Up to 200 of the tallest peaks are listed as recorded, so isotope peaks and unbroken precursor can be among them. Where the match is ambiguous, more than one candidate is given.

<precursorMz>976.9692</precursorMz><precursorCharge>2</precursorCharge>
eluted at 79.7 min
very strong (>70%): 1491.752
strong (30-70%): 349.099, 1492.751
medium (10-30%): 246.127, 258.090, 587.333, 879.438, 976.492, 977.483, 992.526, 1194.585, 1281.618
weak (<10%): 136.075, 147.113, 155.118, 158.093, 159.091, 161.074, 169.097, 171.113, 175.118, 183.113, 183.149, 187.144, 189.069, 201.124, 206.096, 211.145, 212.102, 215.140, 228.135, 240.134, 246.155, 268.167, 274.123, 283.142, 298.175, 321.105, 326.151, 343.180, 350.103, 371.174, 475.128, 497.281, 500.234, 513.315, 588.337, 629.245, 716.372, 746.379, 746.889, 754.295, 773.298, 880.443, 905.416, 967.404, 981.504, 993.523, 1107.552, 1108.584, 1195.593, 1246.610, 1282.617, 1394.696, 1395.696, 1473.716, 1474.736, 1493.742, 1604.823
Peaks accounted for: [(175.118, "y1"), (246.155, "y2"), (587.333, "y5"), (716.372, "y6"), (879.438, "y7"), (992.526, "y8"), (1107.552, "y9"), (1194.585, "y10"), (1281.618, "y11"), (1394.696, "y12"), (1491.752, "y13"), (746.379, "y13++"), (1604.823, "y14"), (189.069, "b2"), (349.099, "b3"), (158.093, "y1-NH3"), (1474.736, "y13-NH3"), (161.074, "a2"), (321.105, "a3"), (183.113, "internal LS-H2O"), (183.149, "internal IP-CO"), (201.124, "internal LS"), (211.145, "internal IP"), (246.127, "internal C(cam)I-CO"), (274.123, "internal C(cam)I"), (298.175, "internal PLS"), (371.174, "internal C(cam)IP"), (500.234, "internal PLSSD"), (136.075, "Imm-Y"), (350.103, "b3 13C"), (588.337, "y5 13C"), (880.443, "y7 13C"), (993.523, "y8 13C"), (1195.593, "y10 13C"), (1282.617, "y11 13C"), (1395.696, "y12 13C"), (1492.751, "y13 13C"), (1493.742, "y13 13C2")]
Best hit: GMC(cam)IPLSSDIYEPMLAR
ID confidence: firm, 99%
Mods: carbamidomethylation on C3 | Chemical formula: C84H137N21O26S3 | Theoretical neutral mass: 1951.9206 Da | Precursor mass error: +1.7 ppm | Bonds covered: 13 of 16 | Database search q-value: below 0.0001 | From protein: Saccharopine dehydrogenase (NAD(+), L-glutamate-forming) (DPMN_016854, A0A9D4S7J8) | Species: Dreissena polymorpha | Residues the ladder does not order: G1-M2, P13-L15

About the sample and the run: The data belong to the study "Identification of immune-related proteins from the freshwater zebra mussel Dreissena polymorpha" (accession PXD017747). The sample was sourced from Dreissena polymorpha. Peptides were generated by digestion with trypsin. Instrument | Q Exactive HF.